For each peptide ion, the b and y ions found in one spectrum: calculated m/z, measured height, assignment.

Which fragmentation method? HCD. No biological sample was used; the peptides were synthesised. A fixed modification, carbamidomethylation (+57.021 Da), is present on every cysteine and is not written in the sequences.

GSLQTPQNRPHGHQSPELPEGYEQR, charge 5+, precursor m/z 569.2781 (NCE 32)
145.061 7 b2+
175.119 11 y1+
258.145 5 b3+
298.145 6 y4++
303.178 29 y2+
326.656 3 y5++
386.203 3 b4+
432.220 35 y3+
439.704 71 y7++
487.251 7 b5+
496.246 3 y8++
542.601 2 b15+++
574.952 2 b16+++
595.283 17 y4+
609.293 3 y10++
617.966 19 b17+++
652.305 100 y5+
652.810 2 y11++
655.661 7 b18+++
705.853 4 b13++
716.839 2 y12++
769.882 5 b14++
781.348 47 y6+
804.388 12 b22+++
813.398 15 b15++
819.727 2 y21+++
878.400 44 y7+
926.446 45 b17++
982.988 12 b18++
991.484 2 y8+

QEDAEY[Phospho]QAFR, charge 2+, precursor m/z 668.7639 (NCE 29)
175.119 28 y1+
258.108 20 b2+
322.187 24 y2+
373.135 5 b3+
393.224 26 y3+
447.181 9 y6++
482.700 21 y7++
521.283 35 y4+
540.213 2 y8++
764.313 100 y5+
893.355 67 y6+
964.392 48 y7+
1079.419 72 y8+
1208.462 9 y9+

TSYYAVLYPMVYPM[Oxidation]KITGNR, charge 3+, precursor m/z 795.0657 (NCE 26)
175.119 5 y1+
189.087 8 b2+
352.150 16 b3+
466.753 5 y8++
515.214 5 b4+
548.284 5 y9++
560.315 5 y5+
586.251 8 b5+
597.819 3 y10++
663.339 5 y11++
685.319 11 b6+
711.865 100 y12++
793.397 86 y13++
798.403 5 b7+
849.939 68 y14++
899.473 54 y15++
932.498 22 y8+
934.992 59 y16++
1016.523 30 y17++
1095.562 11 y9+
1098.055 14 y18++
1141.571 3 y19++
1194.630 5 y10+
1422.723 16 y12+

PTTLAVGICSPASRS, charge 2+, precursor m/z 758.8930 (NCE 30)
199.108 16 b2+
262.151 2 y2+
300.155 27 b3+
349.183 3 y3+
413.239 23 b4+
484.277 43 b5+
517.273 15 y5+
552.777 1 y11++
583.345 15 b6+
604.305 14 y6+
640.366 6 b7+
706.372 2 b14++
753.451 2 b8+
764.336 35 y7+
877.420 15 y8+
934.441 100 y9+
1033.510 50 y10+
1104.547 39 y11+
1217.631 11 y12+
1318.678 12 y13+
1419.726 4 y14+

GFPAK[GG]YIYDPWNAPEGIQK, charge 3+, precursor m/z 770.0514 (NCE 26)
147.113 6 y1+
205.097 11 b2+
275.171 8 y2+
302.150 5 b3+
336.190 12 y6++
371.708 2 y7++
373.187 3 b4+
428.730 2 y8++
445.277 9 y4+
521.769 3 y9++
570.296 62 y10++
615.325 8 b5+
627.809 11 y11++
671.372 100 y6+
709.341 4 y12++
726.851 1 b11++
742.409 50 y7+
765.883 2 y13++
778.388 9 b6+
783.872 3 b12++
819.391 3 b13++
847.415 3 y14++
856.452 70 y8+
891.472 13 b7+
968.484 7 y15++
1004.002 4 y16++
1042.532 17 y9+
1052.529 32 y17++
1054.536 9 b8+
1139.584 26 y10+
1169.563 11 b9+
1254.611 9 y11+
1266.615 2 b10+
1417.675 6 y12+

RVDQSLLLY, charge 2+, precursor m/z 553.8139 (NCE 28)
182.081 24 y1+
295.165 22 y2+
350.193 8 b6++
371.204 2 b3+
406.735 7 b7++
586.294 8 b5+
699.378 42 b6+
812.462 100 b7+
925.547 36 b8+

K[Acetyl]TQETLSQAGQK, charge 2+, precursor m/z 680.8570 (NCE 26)
147.113 11 y1+
272.160 81 b2+
275.171 6 y2+
332.193 30 y3+
400.219 28 b3+
403.230 29 y4+
515.264 2 b9++
529.262 31 b4+
531.289 18 y5+
545.280 14 y10++
595.804 4 y11++
618.321 73 y6+
630.309 14 b5+
731.405 45 y7+
743.393 11 b6+
830.425 4 b7+
832.452 73 y8+
958.484 4 b8+
961.495 64 y9+
1029.521 7 b9+
1086.543 2 b10+
1089.553 100 y10+
1190.601 34 y11+
1214.601 4 b11+

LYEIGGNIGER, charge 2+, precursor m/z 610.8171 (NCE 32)
175.119 13 y1+
277.155 92 b2+
304.162 2 y2+
361.183 19 y3+
406.197 47 b3+
408.222 2 y8++
474.267 7 y4+
588.310 4 y5+
645.331 16 y6+
702.353 100 y7+
815.437 57 y8+
944.480 65 y9+
1107.543 9 y10+

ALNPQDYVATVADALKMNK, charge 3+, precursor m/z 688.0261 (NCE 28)
147.113 1 y1+
185.128 25 b2+
261.156 3 y2+
299.171 16 b3+
392.196 4 y3+
495.276 1 y9++
520.291 3 y4+
545.800 3 y10++
581.318 5 y11++
630.853 2 y12++
704.412 6 y6+
712.384 5 y13++
769.898 8 y14++
819.439 6 y7+
833.927 8 y15++
882.453 100 y16++
890.476 11 y8+
901.441 1 b8+
939.475 26 y17++
989.545 4 y9+
1090.593 5 y10+
1161.630 9 y11+
1260.698 2 y12+
1423.761 2 y13+
1538.788 2 y14+

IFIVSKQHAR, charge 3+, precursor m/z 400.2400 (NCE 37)
175.119 26 y1+
246.156 15 y2+
256.140 1 y4++
261.160 30 b2+
320.188 11 y5++
363.704 33 y6++
383.215 35 y3+
413.238 17 y7++
469.780 4 y8++
511.274 52 y4+
639.369 22 y5+
726.401 100 y6+
825.469 52 y7+
938.553 2 y8+